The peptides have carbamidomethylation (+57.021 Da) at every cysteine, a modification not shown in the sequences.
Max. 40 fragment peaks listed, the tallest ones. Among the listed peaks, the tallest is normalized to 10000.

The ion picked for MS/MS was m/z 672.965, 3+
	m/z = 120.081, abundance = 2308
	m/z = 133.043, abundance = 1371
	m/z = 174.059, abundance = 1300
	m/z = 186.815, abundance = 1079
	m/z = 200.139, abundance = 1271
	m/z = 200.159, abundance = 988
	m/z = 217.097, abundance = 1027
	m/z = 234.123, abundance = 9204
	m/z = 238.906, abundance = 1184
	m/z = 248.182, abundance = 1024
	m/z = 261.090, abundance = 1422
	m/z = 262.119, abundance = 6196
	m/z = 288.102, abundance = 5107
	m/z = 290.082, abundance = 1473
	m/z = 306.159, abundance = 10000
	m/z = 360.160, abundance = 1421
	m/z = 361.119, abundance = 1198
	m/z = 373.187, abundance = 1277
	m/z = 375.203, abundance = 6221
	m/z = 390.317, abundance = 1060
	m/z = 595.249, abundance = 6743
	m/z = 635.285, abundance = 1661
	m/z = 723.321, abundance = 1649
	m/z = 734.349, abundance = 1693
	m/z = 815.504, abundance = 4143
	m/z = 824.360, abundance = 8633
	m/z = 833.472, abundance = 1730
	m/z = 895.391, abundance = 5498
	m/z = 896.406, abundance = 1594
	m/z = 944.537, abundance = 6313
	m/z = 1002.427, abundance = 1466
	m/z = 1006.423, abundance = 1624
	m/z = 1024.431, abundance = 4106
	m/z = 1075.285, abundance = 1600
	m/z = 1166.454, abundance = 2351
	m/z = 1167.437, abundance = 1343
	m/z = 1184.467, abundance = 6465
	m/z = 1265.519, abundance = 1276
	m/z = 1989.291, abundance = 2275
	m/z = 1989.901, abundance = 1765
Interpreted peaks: 120.081 is immonium F; 133.043 is immonium C(cam); 234.123 is a2; 261.090 is internal ME; 262.119 is b2; 290.082 is internal CE; 306.159 is y2; 360.160 is internal MEV; 361.119 is internal CEA; 375.203 is b3; 595.249 is y5; 635.285 is b5; 734.349 is b6; 824.360 is y7; 895.391 is y8; 1006.423 is y9-H2O; 1024.431 is y9; 1166.454 is y10-H2O; 1167.437 is y10-NH3; 1184.467 is y10; 1265.519 is y11-H2O
Best candidate: NFIMEVVCEATQSSDMR - 99%
Modifications: only the fixed ones; Formula: C82H133N23O30S3; Explained intensity: 68%; Bonds covered: 10 of 16; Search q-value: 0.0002; Precursor neutral mass: 2015.873 Da; Residues whose order the peaks leave open: N1-F2, M4-E5, T11-Q12, S13-D15, M16-R17

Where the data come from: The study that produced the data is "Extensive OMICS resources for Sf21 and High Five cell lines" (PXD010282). The study covers Spodoptera frugiperda and Trichoplusia ni. Sample details: strain: High Five; material: cells; extract: tryptic peptides, high pH reversed-phase prefractionated; method: MaxQuant Andromeda peak list, HCD FTMS. The protease used was trypsin. Processing: isotope clusters collapsed and converted to charge 1; other peaks left as measured.